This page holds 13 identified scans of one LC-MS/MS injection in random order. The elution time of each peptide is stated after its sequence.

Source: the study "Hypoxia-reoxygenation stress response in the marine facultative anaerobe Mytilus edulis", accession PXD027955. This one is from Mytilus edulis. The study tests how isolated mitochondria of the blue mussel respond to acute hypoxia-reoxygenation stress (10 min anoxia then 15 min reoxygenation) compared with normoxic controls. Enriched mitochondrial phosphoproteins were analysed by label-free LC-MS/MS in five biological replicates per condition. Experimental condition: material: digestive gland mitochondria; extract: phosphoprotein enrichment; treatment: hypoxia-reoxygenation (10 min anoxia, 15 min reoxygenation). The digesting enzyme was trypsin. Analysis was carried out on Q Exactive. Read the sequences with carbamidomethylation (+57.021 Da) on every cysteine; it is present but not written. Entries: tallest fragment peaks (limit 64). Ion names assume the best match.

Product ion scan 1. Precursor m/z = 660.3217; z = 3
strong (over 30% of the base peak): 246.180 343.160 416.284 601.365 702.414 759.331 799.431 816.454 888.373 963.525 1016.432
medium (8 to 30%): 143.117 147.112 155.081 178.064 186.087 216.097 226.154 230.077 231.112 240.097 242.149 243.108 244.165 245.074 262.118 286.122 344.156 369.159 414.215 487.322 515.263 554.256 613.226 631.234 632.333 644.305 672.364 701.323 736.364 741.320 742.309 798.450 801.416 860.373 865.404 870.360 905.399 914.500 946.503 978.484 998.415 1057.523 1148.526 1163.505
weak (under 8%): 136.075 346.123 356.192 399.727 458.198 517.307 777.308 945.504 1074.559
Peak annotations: 147.11 (y1 +K); 246.18 (y2 +V); 416.28 (y4 +GI); 487.32 (y5 +A); 244.17 (y5++); 601.37 (y6 +N); 702.41 (y7 +T); 816.45 (y8 +N); 963.53 (y9 +F); 226.15 (b2 +KP); 414.22 (b4 +GM); 515.26 (b5 +T); 644.31 (b6 +E); 759.33 (b7 +D); 888.37 (b8 +E); 1016.43 (b9 +Q); 1163.51 (b10 +F); 798.45 (y8-H2O); 799.43 (y8-NH3); 399.73 (y8-H2O++); 945.50 (y9-H2O); 946.50 (y9-NH3); 1074.56 (y10-NH3); 741.32 (b7-H2O); 742.31 (b7-NH3); 870.36 (b8-H2O); 998.42 (b9-H2O); 860.37 (a8); 155.08 (internal-PG); 186.09 (internal-NA); 216.10 (internal-NT); 242.15 (internal-AGI); 243.11 (internal-NAG); 245.07 (internal-ED); 262.12 (internal-FN); 286.12 (internal-PGM); 344.16 (internal-TNAG); 346.12 (internal-TED); 356.19 (internal-NAGI); 631.23 (internal-PGMTED)
Candidate: KPGMTEDEQFNTNAGIVK (confidence 0.99)
Eluted at 58.7 min

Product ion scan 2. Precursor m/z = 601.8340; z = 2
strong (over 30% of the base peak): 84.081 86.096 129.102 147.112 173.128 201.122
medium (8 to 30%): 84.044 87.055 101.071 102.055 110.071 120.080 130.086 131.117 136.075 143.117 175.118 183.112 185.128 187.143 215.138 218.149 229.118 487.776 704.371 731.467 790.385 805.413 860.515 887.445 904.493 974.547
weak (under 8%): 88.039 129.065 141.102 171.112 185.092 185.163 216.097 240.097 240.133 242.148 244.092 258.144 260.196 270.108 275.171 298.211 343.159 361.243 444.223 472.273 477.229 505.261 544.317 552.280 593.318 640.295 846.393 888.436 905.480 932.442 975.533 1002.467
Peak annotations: 147.11 (y1 +K); 260.20 (y2 +L); 361.24 (y3 +T); 731.47 (y6 +KLE); 860.52 (y7 +E); 974.55 (y8 +N); 487.78 (y8++); 544.32 (y9++ +L); 229.12 (b2 +DL); 343.16 (b3 +N); 129.10 (y1-H2O); 130.09 (y1-NH3); 472.27 (y4-H2O); 88.04 (a1); 201.12 (a2); 593.32 (parent-NH3++); 84.04 (Imm-E-H2O); 84.08 (Imm-K-NH3); 86.10 (Imm-L/I); 87.06 (Imm-N); 102.06 (Imm-E)
Candidate: DLNEKLETLK (confidence 0.99)
Eluted at 63.4 min

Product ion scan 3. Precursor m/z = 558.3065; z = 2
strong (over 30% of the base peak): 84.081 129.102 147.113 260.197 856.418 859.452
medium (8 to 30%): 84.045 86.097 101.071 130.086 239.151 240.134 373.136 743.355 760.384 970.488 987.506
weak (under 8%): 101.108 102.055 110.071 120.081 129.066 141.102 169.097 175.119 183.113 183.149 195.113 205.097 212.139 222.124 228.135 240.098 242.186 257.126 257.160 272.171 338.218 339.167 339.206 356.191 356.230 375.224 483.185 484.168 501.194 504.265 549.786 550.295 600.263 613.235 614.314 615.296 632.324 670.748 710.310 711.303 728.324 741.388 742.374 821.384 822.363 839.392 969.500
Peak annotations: 147.11 (y1 +K); 260.20 (y2 +I); 375.22 (y3 +D); 504.27 (y4 +E); 632.32 (y5 +Q); 760.38 (y6 +Q); 859.45 (y7 +V); 987.51 (y8 +Q); 257.16 (b2 +KQ); 356.23 (b3 +V); 741.39 (b6 +QQE); 856.42 (b7 +D); 969.50 (b8 +I); 129.10 (y1-H2O); 130.09 (y1-NH3); 242.19 (y2-H2O); 614.31 (y5-H2O); 615.30 (y5-NH3); 742.37 (y6-H2O); 743.36 (y6-NH3); 970.49 (y8-NH3); 239.15 (b2-H2O); 240.13 (b2-NH3); 338.22 (b3-H2O); 339.21 (b3-NH3); 839.39 (b7-NH3); 101.11 (a1); 228.14 (internal-QV); 257.13 (internal-QQ); 356.19 (internal-QVQ); 373.14 (internal-QED); 501.19 (internal-QQED); 84.05 (Imm-E-H2O); 84.08 (Imm-K-NH3); 86.10 (Imm-L/I); 101.07 (Imm-Q); 102.06 (Imm-E)
Candidate: KQVQQEDIK (confidence 0.99)
Eluted at 11.8 min

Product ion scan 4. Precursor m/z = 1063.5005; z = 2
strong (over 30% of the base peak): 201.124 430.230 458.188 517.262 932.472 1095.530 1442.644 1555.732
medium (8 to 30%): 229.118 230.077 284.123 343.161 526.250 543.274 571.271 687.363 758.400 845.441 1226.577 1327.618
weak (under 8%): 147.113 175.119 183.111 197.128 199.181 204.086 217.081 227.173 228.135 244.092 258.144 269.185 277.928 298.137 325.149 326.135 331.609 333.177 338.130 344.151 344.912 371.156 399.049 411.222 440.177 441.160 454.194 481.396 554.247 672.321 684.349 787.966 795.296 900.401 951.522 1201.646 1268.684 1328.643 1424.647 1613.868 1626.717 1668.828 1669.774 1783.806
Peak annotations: 147.11 (y1 +K); 333.18 (y3 +GE); 430.23 (y4 +P); 517.26 (y5 +S); 687.36 (y7 +GL); 758.40 (y8 +A); 845.44 (y9 +S); 932.47 (y10 +S); 1095.53 (y11 +Y); 1226.58 (y12 +M); 1327.62 (y13 +T); 1442.64 (y14 +D); 1555.73 (y15 +I); 1668.83 (y16 +L); 229.12 (b2 +DL); 343.16 (b3 +N); 458.19 (b4 +D); 571.27 (b5 +L); 258.14 (y2-H2O); 1424.65 (y14-H2O); 325.15 (b3-H2O); 326.14 (b3-NH3); 440.18 (b4-H2O); 441.16 (b4-NH3); 554.25 (b5-NH3); 201.12 (a2); 543.27 (a5); 199.18 (internal-LI-CO); 217.08 (internal-DT); 227.17 (internal-LI); 228.14 (internal-LN); 230.08 (internal-ND); 284.12 (internal-PGE); 371.16 (internal-SPGE)
Candidate: DLNDLIDTMYSSAGLSPGEK (confidence 0.99)
Eluted at 151.3 min

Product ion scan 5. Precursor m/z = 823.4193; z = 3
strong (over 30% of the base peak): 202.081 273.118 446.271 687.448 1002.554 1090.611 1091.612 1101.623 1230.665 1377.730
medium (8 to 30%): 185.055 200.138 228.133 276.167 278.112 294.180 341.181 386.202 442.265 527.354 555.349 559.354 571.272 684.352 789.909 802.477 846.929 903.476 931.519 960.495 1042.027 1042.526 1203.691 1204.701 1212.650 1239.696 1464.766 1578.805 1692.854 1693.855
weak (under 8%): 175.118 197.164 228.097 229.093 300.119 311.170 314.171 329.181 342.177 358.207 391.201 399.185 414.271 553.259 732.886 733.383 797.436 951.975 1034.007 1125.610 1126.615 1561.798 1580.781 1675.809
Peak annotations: 175.12 (y1 +R); 276.17 (y2 +T); 446.27 (y4 +GL); 559.35 (y5 +L); 687.45 (y6 +K); 802.48 (y7 +D); 931.52 (y8 +E); 1002.55 (y9 +A); 1101.62 (y10 +V); 1230.67 (y11 +E); 1377.73 (y12 +F); 1464.77 (y13 +S); 732.89 (y13++); 1578.81 (y14 +N); 789.91 (y14++); 1692.85 (y15 +N); 846.93 (y15++); 903.48 (y16++ +L); 960.50 (y17++ +N); 1042.03 (y18++ +Y); 202.08 (b2 +SN); 273.12 (b3 +A); 386.20 (b4 +L); 1212.65 (y11-H2O); 1675.81 (y15-NH3); 951.98 (y17-NH3++); 185.06 (b2-NH3); 358.21 (a4); 200.14 (internal-NL-CO); 228.13 (internal-NL); 229.09 (internal-NN); 278.11 (internal-YN); 342.18 (internal-NLN); 733.38 (y13++ isotope); 1042.53 (y18++ isotope); 1693.86 (y15 isotope)
Candidate: SNALYNLNNSFEVAEDKLGLTR (confidence 0.99)
Eluted at 124.8 min

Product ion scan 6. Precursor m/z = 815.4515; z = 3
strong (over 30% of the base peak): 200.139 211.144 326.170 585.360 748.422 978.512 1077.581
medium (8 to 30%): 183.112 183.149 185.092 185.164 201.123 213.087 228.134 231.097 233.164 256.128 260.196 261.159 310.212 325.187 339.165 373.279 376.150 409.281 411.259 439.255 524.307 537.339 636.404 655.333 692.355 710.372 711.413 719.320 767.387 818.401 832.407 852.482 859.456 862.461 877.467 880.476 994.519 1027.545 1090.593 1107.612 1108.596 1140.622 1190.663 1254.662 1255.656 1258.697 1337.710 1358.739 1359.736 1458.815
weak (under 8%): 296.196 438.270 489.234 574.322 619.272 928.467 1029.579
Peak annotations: 260.20 (y2 +IK); 373.28 (y3 +L); 585.36 (y5 +PD); 748.42 (y6 +Y); 877.47 (y7 +E); 978.51 (y8 +T); 1077.58 (y9 +V); 1190.66 (y10 +L); 228.13 (b2 +NL); 325.19 (b3 +P); 438.27 (b4 +L); 537.34 (b5 +V); 636.40 (b6 +V); 994.52 (b10); 1107.61 (b11 +L); 1254.66 (b12 +F); 859.46 (y7-H2O); 200.14 (a2); 183.11 (internal-VT-H2O); 183.15 (internal-LP-CO); 185.09 (internal-PD-CO); 201.12 (internal-VT); 211.14 (internal-LP); 213.09 (internal-PD); 231.10 (internal-TE); 233.16 (internal-LF-CO); 261.16 (internal-LF); 310.21 (internal-PLV); 326.17 (internal-PDL); 376.15 (internal-YPD); 409.28 (internal-PLVV); 439.26 (internal-PDLI); 489.23 (internal-YPDL); 524.31 (internal-PLVVD)
Candidate: NLPLVVDADGLFLVTEYPDLIK (confidence 0.99)
Eluted at 151.0 min

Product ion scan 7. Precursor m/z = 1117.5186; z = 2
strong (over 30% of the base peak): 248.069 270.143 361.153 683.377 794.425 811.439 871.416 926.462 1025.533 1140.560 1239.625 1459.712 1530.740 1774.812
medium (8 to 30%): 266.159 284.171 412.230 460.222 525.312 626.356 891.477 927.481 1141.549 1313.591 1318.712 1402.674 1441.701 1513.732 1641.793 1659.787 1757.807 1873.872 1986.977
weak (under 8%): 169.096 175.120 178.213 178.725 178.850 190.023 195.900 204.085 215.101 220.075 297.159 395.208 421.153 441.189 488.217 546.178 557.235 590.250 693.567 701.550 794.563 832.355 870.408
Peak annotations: 284.17 (y2 +HK); 412.23 (y3 +Q); 525.31 (y4 +L); 626.36 (y5 +T); 683.38 (y6 +G); 811.44 (y7 +Q); 926.46 (y8 +D); 1025.53 (y9 +V); 1140.56 (y10 +D); 1239.63 (y11 +V); 1402.67 (y12 +Y); 1459.71 (y13 +G); 1530.74 (y14 +A); 1659.79 (y15 +E); 1774.81 (y16 +D); 1873.87 (y17 +V); 1986.98 (y18 +L); 248.07 (b2 +SC); 361.15 (b3 +L); 460.22 (b4 +V); 832.36 (b8); 266.16 (y2-H2O); 395.21 (y3-NH3); 794.43 (y7-NH3); 1441.70 (y13-H2O); 1513.73 (y14-NH3); 1641.79 (y15-H2O); 1757.81 (y16-NH3); 557.24 (b5-H2O); 220.08 (a2); 215.10 (internal-VD); 488.22 (internal-CLVD)
Candidate: SCLVDEAGYVDVDQGTLQHK (confidence 0.99)
Eluted at 84.4 min

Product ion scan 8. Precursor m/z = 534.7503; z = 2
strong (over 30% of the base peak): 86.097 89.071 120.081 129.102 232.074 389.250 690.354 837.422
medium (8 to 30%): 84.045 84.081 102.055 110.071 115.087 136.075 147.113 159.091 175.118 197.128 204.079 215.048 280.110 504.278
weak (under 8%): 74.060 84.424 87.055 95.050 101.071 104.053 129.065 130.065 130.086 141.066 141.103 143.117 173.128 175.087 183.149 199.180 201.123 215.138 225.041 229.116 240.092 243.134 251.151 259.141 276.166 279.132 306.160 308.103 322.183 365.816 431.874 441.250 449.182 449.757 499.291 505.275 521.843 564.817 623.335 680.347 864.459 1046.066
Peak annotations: 175.12 (y1 +R); 276.17 (y2 +T); 389.25 (y3 +L); 504.28 (y4 +D); 690.35 (y5 +W); 837.42 (y6 +F); 232.07 (b2 +AC); 259.14 (y2-NH3); 204.08 (a2); 197.13 (internal-LT-H2O); 201.12 (internal-DL-CO); 215.14 (internal-LT); 229.12 (internal-DL); 280.11 (internal-CF-CO); 308.10 (internal-CF); 449.18 (internal-FWD); 74.06 (Imm-T); 86.10 (Imm-L/I); 120.08 (Imm-F); 159.09 (Imm-W)
Candidate: ACFWDLTR (confidence 0.99)
Eluted at 101.0 min

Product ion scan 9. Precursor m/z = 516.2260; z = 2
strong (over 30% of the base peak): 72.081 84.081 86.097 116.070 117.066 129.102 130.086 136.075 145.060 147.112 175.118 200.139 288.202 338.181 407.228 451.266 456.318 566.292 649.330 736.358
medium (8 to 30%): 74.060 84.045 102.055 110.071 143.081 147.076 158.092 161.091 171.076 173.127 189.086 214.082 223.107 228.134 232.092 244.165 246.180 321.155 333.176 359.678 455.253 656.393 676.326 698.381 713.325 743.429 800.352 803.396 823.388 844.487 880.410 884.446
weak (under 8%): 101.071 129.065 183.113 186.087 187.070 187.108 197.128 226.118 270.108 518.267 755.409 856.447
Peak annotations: 175.12 (y1 +R); 338.18 (y2 +Y); 451.27 (y3 +I); 566.29 (y4 +D); 713.33 (y5 +M(+15.99)); 800.35 (y6 +S); 145.06 (b2 +SG); 232.09 (b3 +S); 158.09 (y1-NH3); 321.16 (y2-NH3); 649.33 (y5-CH4SO); 736.36 (y6-CH4SO); 823.39 (y7-CH4SO); 880.41 (y8-CH4SO); 214.08 (b3-H2O); 117.07 (a2); 86.10 (Imm-L/I); 136.08 (Imm-Y)
Candidate: SGSSM(+15.99)DIYR (confidence 0.99)
Eluted at 25.0 min

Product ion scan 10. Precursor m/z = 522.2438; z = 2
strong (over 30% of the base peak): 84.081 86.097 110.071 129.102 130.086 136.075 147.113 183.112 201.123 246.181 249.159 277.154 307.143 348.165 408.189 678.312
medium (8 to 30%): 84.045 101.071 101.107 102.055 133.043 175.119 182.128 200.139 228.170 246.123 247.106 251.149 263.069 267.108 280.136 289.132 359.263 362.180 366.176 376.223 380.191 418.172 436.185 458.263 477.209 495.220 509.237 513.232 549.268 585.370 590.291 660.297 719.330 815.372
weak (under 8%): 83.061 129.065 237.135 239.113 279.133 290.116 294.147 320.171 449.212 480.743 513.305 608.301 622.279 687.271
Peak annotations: 147.11 (y1 +K); 307.14 (y2 +C); 436.19 (y3 +E); 549.27 (y4 +L); 678.31 (y5 +E); 815.37 (y6 +H); 408.19 (y6++); 366.18 (b3 +EVH); 495.22 (b4 +E); 608.30 (b5 +L); 129.10 (y1-H2O); 130.09 (y1-NH3); 289.13 (y2-H2O); 290.12 (y2-NH3); 418.17 (y3-H2O); 660.30 (y5-H2O); 449.21 (y7-NH3++); 348.17 (b3-H2O); 477.21 (b4-H2O); 590.29 (b5-H2O); 719.33 (b6-H2O); 102.06 (a1); 201.12 (a2); 237.14 (internal-VH); 239.11 (internal-HE-CO); 267.11 (internal-HE); 362.18 (internal-HEL-H2O); 380.19 (internal-HEL); 509.24 (internal-HELE); 84.05 (Imm-E-H2O); 84.08 (Imm-K-NH3); 86.10 (Imm-L/I); 101.11 (Imm-K); 110.07 (Imm-H); 133.04 (Imm-C(cam))
Candidate: EVHELECK (confidence 0.99)
Eluted at 18.4 min

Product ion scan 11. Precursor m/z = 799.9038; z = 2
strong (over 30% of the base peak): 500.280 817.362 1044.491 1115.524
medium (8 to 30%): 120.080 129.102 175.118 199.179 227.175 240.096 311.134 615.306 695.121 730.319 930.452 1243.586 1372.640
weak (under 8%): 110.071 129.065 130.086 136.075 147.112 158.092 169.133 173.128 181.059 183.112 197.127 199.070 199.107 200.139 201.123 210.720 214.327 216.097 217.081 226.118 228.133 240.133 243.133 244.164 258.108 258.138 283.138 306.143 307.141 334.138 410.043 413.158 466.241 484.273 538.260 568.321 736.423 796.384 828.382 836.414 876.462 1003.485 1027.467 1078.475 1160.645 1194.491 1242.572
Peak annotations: 175.12 (y1 +R); 500.28 (y4 +PVE); 615.31 (y5 +D); 817.36 (y7 +SD); 930.45 (y8 +L); 1044.49 (y9 +N); 1115.52 (y10 +A); 1243.59 (y11 +Q); 227.18 (b2 +LL); 484.27 (b4 +EQ); 158.09 (y1-NH3); 1027.47 (y9-NH3); 199.18 (a2); 169.13 (internal-PV-CO); 173.13 (internal-LS-CO); 183.11 (internal-LS-H2O); 197.13 (internal-PV); 200.14 (internal-NL-CO); 201.12 (internal-LS); 228.13 (internal-NL); 240.10 (internal-EQ-H2O); 243.13 (internal-LE); 258.11 (internal-EQ)
Candidate: LLEQANLSDDPVER (confidence 0.99)
Eluted at 77.7 min

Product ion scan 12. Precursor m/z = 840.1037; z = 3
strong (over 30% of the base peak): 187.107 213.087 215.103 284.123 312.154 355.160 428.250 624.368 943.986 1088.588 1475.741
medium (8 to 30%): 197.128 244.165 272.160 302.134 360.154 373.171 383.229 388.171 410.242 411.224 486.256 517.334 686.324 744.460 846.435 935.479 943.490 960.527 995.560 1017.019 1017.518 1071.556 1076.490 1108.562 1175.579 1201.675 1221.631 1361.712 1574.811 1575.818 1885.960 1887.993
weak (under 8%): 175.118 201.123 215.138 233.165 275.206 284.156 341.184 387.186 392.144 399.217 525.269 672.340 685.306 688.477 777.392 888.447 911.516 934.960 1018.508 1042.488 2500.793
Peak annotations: 275.21 (y2 +KK); 517.33 (y4 +EL); 744.46 (y6 +NL); 960.53 (y8 +TD); 1088.59 (y9 +Q); 1201.68 (y10 +I); 1361.71 (y11 +C); 1475.74 (y12 +N); 1574.81 (y13 +V); 1885.96 (y16 +PDV); 943.49 (y16++); 1017.02 (y17++ +F); 215.10 (b2 +DV); 302.13 (b3 +S); 373.17 (b4 +A); 486.26 (b5 +L); 1071.56 (y9-NH3); 672.34 (y11-H2O++); 934.96 (y16-NH3++); 284.12 (b3-H2O); 355.16 (b4-H2O); 187.11 (a2); 213.09 (internal-PD); 272.16 (internal-SAL); 312.15 (internal-PDV); 360.15 (internal-FPD); 411.22 (internal-PDVV); 525.27 (internal-PDVVN); 943.99 (y16++ isotope); 1017.52 (y17++ isotope); 1575.82 (y13 isotope)
Candidate: DVSALFPDVVNCIQTDNLELKK (confidence 0.99)
Eluted at 140.6 min

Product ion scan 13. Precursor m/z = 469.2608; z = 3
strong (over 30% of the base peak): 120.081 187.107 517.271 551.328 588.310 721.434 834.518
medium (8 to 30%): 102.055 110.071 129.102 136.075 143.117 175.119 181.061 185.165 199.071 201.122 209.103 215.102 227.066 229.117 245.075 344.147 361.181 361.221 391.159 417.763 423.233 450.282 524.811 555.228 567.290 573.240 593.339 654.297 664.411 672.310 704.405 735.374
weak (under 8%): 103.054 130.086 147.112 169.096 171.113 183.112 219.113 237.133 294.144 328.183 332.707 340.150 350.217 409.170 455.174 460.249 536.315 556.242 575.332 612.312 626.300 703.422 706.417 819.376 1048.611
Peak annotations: 147.11 (y1 +K); 450.28 (y3 +FR); 551.33 (y4 +T); 664.41 (y5 +L); 332.71 (y5++); 721.43 (y6 +G); 361.22 (y6++); 834.52 (y7 +L); 417.76 (y7++); 1048.61 (y9 +DV); 524.81 (y9++); 245.08 (b2 +ED); 129.10 (y1-H2O); 130.09 (y1-NH3); 703.42 (y6-H2O); 704.41 (y6-NH3); 227.07 (b2-H2O); 340.15 (b3-H2O); 455.17 (b4-H2O); 102.06 (a1); 143.12 (internal-LG-CO); 171.11 (internal-LG); 187.11 (internal-DV-CO); 201.12 (internal-DL-CO); 215.10 (internal-DV); 229.12 (internal-DL); 328.18 (internal-LDV); 344.15 (internal-DLD); 120.08 (Imm-F)
Candidate: EDLDVLGLTFRK (confidence 0.99)
Eluted at 111.1 min